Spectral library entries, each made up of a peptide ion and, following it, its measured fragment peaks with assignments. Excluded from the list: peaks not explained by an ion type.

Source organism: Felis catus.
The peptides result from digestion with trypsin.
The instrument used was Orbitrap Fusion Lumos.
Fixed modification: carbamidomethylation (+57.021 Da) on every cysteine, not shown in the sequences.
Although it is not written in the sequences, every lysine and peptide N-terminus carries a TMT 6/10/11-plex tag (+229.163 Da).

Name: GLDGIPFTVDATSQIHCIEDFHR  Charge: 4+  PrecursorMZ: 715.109
101.071	4	imm Q
110.071	13	imm H
120.080	10	imm F
173.128	7	int. TV-CO
175.118	11	y1
201.123	6	int. TV
216.097	3	int. SQ
217.133	26	int. PF-CO
230.170	8	cleaved tag
245.128	17	int. PF
249.123	5	int. FT
288.118	3	int. DAT
312.177	3	y2
316.149	5	int. TVD
328.165	16	int. PFT-H2O
346.175	13	int. PFT
372.281	3	a2
400.274	5	b2
459.246	22	y3
515.302	26	b3
557.249	9	y8^2
572.324	89	b4
574.273	7	y4
657.413	61	a5
685.408	100	b5
703.317	8	y5
721.336	7	y11^2
771.859	7	y12^2
807.376	4	y13^2
816.401	10	y6
856.387	5	y14-NH3^2
864.891	12	y14^2
865.392	22	y14^2+i
914.424	4	y15^2
929.526	6	b7
956.443	5	y16-NH3^2
964.956	4	y16^2
976.430	24	y7
1012.564	4	b8-H2O
1029.979	3	y17-NH3^2
1030.574	3	b8
1113.490	33	y8
1226.578	11	y9
1542.718	3	y12
ID confidence: 99%

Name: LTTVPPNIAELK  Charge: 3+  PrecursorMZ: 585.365
230.170	49	cleaved tag
309.155	37	int. PPN
376.276	84	y1
422.240	12	int. PPNI
489.360	35	y2
545.349	40	b3
555.840	26	y8^2
616.425	15	a4
618.404	44	y3
626.407	24	b4-H2O
644.419	100	b4
689.440	65	y4
952.568	22	b7
ID confidence: 99%

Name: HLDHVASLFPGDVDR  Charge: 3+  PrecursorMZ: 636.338
110.071	22	imm H
120.080	3	imm F
175.118	20	y1
230.170	15	cleaved tag
270.108	7	int. PGD
273.119	2	y2-NH3
298.173	3	b3^2
329.661	5	y6^2
357.697	5	b4-H2O^2
366.703	100	b4^2
367.229	10	b1
369.177	4	int. PGDV
389.214	21	y3
407.232	6	b5-H2O^2
416.237	33	b5^2
451.755	29	b6^2
480.312	8	b2
484.202	5	int. PGDVD
486.266	55	b7-H2O^2
495.271	22	b7^2
542.809	5	b8-H2O^2
561.262	11	y5
595.339	54	b3
641.289	7	y6-NH3
658.315	55	y6
704.403	6	a4
714.387	5	b4-H2O
732.398	31	b4
788.363	3	y7-NH3
805.383	24	y7
831.466	5	b5
902.506	2	b6
918.467	10	y8
1005.498	31	y9
1076.535	47	y10
1175.604	8	y11
ID confidence: 99%

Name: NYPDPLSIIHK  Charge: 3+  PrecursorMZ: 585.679
110.071	24	imm H
136.076	27	imm Y
230.170	59	cleaved tag
257.171	33	y2^2
344.213	20	b1
376.276	100	y1
507.278	23	b2
513.334	62	y2
626.419	27	y3
661.408	33	int. PLSIIH
719.356	83	b4
826.532	12	y5
998.515	16	b7-H2O
1016.529	12	b7
1129.610	11	b8
ID confidence: 99%

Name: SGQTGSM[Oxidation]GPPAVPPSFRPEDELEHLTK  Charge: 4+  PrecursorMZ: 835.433
110.071	9	imm H
155.081	4	int. GP
230.170	14	cleaved tag
266.149	5	int. PPA
364.235	4	y4^2
376.275	9	y1
477.323	16	y2
502.282	6	b3
590.407	9	y3
603.331	7	b4
660.349	4	b5
675.362	7	y15^3
727.468	4	y4
729.372	4	b6-H2O
747.382	9	b6
796.763	5	y19^3
887.441	13	b8-CH4SO
894.418	8	b7
951.438	21	b8
964.008	15	y14^2
1004.026	8	y15-NH3^2
1012.534	100	y15^2
1062.069	10	y16^2
1097.590	6	y17^2
1098.635	8	y7
1137.601	4	y18-NH3^2
1146.111	22	y18^2
1152.584	5	b11-CH4SO
1216.579	5	b11
1223.148	5	y20^2
1306.622	6	b23^2
1315.651	6	b12
ID confidence: 99%

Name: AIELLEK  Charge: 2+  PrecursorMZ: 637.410
230.170	100	cleaved tag
273.212	24	a1
301.207	50	b1
376.276	63	y1
414.291	30	b2
505.320	16	y2
543.334	40	b3
618.404	37	y3
656.420	24	b4
731.488	15	y4
769.500	24	b5
860.529	21	y5
861.532	24	y5+i
898.546	27	b6
899.549	29	b6+i
973.610	15	y6
ID confidence: 95%